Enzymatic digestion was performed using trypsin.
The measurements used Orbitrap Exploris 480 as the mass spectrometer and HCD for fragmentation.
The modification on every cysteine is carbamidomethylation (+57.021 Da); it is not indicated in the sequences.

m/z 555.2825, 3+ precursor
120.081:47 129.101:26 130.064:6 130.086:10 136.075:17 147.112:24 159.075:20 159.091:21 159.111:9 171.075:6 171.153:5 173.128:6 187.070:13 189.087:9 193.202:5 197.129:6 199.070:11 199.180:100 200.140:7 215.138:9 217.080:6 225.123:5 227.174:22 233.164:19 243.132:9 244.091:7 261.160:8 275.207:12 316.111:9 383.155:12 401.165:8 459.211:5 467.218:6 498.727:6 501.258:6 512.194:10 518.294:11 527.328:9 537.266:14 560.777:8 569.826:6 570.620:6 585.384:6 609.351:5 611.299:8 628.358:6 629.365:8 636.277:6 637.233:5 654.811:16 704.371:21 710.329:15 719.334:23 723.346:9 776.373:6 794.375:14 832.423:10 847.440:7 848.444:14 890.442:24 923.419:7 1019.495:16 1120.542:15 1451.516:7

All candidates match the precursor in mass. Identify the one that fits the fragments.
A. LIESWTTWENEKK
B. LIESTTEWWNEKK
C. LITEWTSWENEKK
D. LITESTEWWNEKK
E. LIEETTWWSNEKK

B. In terms of matched b and y ions, the counts are 7 for A, 12 for B, 5 for C, 10 for D and 6 for E.

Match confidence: confident
Interpreted peaks: 129.101 = y1-H2O | 130.086 = y1-NH3 | 147.112 = y1 | 159.091 = W immonium | 171.075 = int ST-H2O | 189.087 = int ST | 199.070 = int ES-H2O | 199.180 = a2 | 215.138 = int IE-CO | 217.080 = int ES | 225.123 = int IE-H2O | 227.174 = b2 | 243.132 = int IE | 244.091 = int NE | 275.207 = y2 | 501.258 = y4-NH3 | 518.294 = y4 | 560.777 = y8^2 | 611.299 = y9^2 | 654.811 = y10^2 | 704.371 = y5 | 710.329 = y11-H2O^2 | 719.334 = y11^2 | 832.423 = precursor^2 | 890.442 = y6 | 1019.495 = y7 | 1120.542 = y8